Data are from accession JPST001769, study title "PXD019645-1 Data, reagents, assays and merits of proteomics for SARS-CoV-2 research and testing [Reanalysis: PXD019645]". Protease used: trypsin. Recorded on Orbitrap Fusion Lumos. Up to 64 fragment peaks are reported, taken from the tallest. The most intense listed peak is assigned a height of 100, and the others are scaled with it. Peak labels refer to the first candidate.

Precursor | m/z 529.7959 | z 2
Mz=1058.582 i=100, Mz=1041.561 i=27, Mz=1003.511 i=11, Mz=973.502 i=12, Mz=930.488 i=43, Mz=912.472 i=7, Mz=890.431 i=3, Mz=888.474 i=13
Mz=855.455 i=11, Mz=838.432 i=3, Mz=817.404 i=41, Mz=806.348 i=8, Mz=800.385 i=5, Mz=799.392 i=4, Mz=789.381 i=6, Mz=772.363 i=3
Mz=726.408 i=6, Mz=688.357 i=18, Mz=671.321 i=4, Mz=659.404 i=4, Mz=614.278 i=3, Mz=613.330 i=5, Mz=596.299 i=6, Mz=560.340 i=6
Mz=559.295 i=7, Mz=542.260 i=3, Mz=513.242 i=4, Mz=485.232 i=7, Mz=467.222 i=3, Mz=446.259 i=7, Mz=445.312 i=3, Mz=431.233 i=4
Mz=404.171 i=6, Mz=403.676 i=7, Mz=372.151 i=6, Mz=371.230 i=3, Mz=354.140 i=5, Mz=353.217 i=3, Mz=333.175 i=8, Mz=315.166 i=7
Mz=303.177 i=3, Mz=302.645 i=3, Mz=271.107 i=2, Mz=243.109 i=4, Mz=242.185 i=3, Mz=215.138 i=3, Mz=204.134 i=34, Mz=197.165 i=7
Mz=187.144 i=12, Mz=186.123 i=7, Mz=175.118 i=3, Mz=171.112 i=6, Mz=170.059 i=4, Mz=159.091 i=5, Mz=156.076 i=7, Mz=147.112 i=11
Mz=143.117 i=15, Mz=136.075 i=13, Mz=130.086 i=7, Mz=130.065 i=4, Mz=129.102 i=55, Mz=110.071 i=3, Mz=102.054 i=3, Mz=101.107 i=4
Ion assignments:
prec+	1058.582
y1-H2O+	129.102
y8+	930.488
y7+	817.404
y2+	204.134
y6+	688.357
b7+	855.455
y1+	147.112
y3+	333.175
internal LENQ	485.232
y2-H2O+	186.123
b8+	912.472
y4+	446.259
y3-H2O+	315.166
y1-NH3+	130.086
b6+	726.408
internal ENQ	372.151
b5-NH3+	596.299
internal ENQ-H2O	354.140
b5+	613.330
y7-NH3+	800.385
y7-H2O+	799.392
a1+	101.107
b2+	242.185
b7-NH3+	838.432
b3+	371.230
imm E	102.054
b3-H2O+	353.217
Likeliest peptide: KLENQLEGK (confident, 99%)
Modifications: none
Calculated monoisotopic mass: 1057.5768 Da
Cleavages seen: 7 of 8
Order taken from the database: N4-Q5